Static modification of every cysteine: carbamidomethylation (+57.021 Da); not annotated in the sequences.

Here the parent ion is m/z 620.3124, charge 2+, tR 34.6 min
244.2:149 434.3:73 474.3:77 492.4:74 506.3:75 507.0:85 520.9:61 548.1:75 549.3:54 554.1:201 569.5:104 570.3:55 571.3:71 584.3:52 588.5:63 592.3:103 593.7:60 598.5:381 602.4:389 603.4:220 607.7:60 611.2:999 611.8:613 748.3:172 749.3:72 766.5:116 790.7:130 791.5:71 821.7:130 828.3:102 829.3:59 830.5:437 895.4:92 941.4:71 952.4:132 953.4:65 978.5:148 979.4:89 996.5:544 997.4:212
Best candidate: WFREEFTPK (90%)
Modified residues: none
Formula: C60H82N14O15
Theoretical neutral mass: 1238.6084 Da
Precursor error: +1.5 ppm
Cleavages seen: 3 of 8
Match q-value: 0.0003
Precursor neutral mass: 1238.610 Da
Order taken from the database: W1-E5, P8-K9
Labelled peaks:
- 611.2: precursor-H2O 2+
- 996.5: b7
- 997.4: b7 isotope
- 748.3: b5
- 244.2: y2
- 978.5: b7-H2O
- 895.4: b6
- 474.3: y4-H2O
- 492.4: y4
- 749.3: b5 isotope

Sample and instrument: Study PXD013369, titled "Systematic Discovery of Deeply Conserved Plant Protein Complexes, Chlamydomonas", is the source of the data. The sample originates from Chlamydomonas reinhardtii. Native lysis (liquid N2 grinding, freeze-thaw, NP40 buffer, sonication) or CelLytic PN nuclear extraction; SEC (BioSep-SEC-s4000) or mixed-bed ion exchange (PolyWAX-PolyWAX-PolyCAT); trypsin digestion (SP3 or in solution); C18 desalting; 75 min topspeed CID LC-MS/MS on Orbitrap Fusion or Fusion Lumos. The sample: run type: fraction series; material: whole cells; fraction: 50. Digested with trypsin. The spectra were recorded with CID fragmentation. MS2 resolution: low (0.5 m/z tolerance).